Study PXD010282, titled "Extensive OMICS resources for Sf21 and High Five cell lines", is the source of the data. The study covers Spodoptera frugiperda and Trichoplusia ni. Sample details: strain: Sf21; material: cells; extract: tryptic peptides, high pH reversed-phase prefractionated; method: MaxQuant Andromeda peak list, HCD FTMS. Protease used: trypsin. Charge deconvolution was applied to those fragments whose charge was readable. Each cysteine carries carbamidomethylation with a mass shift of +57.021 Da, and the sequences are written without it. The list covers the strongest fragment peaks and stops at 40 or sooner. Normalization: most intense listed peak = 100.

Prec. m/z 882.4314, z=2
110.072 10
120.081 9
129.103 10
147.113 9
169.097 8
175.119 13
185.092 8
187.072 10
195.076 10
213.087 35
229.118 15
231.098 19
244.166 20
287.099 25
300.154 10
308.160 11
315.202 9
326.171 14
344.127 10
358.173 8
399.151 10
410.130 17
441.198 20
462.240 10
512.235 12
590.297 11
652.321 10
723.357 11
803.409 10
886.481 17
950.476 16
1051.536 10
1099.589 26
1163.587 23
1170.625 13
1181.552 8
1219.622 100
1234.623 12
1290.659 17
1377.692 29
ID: ETIDAAGGVFNVQM(+15.99)APK (prob. 99%)
PTMs: oxidation on M14; Molecular formula: C76H122N20O26S; Theoretical neutral mass: 1762.8560 Da; Error: -4.4 ppm; Share of listed intensity explained: 47%; Backbone bonds with an ion: 10 of 16; Source protein: Eukaryotic translation initiation factor 2 subunit 1 (LOC118277519, Q8I6Y8); Species: Spodoptera frugiperda; Precursor neutral mass: 1762.848 Da; Residues the ladder does not order: E1-T2, I3-A5, G7-V9, N11-V12
Assignments: {"120.081": "imm(F)", "129.103": "y1-H2O", "147.113": "y1", "213.087": "b2-H2O", "231.098": "b2", "244.166": "y2", "300.154": "internal IDA", "315.202": "y3", "326.171": "b3-H2O", "441.198": "b4-H2O", "462.240": "y4", "512.235": "b5-H2O", "590.297": "y5", "803.409": "y7", "886.481": "y8-CH4SO", "950.476": "y8", "1099.589": "y11-CH4SO", "1163.587": "y11", "1170.625": "y12-CH4SO", "1234.623": "y12"}